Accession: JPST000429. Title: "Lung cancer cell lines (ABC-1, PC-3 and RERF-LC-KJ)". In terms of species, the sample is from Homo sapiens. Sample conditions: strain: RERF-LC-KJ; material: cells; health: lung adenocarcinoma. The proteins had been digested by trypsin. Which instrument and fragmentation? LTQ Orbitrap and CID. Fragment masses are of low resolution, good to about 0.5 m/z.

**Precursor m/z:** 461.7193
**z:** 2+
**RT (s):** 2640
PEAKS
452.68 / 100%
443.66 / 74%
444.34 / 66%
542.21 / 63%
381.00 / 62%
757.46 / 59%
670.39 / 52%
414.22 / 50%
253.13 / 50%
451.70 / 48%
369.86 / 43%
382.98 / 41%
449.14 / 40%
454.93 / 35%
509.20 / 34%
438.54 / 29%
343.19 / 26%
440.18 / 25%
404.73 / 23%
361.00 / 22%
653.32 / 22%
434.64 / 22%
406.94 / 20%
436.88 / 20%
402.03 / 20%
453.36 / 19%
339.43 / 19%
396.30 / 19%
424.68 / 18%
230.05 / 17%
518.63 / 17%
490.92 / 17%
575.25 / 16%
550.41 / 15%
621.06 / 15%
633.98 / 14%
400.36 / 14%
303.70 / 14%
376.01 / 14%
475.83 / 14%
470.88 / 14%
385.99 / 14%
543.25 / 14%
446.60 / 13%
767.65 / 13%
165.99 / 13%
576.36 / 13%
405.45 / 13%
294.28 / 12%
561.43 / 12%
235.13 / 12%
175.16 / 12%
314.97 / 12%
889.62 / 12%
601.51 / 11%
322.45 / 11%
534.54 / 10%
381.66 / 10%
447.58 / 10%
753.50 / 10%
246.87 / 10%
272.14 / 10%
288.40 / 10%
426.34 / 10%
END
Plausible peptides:
- DNLAQQSF, 0.99
Modifications: none; Calculated mass: 921.4192 Da; Backbone bonds with an ion: 6 of 7; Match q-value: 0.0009; Species: Homo sapiens; Residues whose order the peaks leave open: D1-N2
Assigned peaks: 165.99 = y1, 230.05 = b2, 235.13 = y2-H2O, 253.13 = y2, 343.19 = b3, 381.00 = y3, 396.30 = b4-H2O, 414.22 = b4, 452.68 = precursor-H2O^2, 509.20 = y4, 542.21 = b5, 543.25 = b5+i, 653.32 = b6-NH3, 670.39 = b6, 757.46 = b7